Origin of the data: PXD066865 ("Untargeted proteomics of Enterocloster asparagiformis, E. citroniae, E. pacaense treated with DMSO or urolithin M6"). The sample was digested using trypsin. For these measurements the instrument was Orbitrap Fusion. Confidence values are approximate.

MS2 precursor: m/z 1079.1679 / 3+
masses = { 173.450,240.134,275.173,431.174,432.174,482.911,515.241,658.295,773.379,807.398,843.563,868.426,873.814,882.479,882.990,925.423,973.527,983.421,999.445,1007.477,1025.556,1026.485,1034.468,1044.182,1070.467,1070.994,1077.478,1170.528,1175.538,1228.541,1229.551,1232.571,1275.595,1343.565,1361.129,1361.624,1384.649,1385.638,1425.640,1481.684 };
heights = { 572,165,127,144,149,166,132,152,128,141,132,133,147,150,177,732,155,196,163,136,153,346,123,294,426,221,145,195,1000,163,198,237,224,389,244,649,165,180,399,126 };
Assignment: unassigned
Observed mass: 3234.482 Da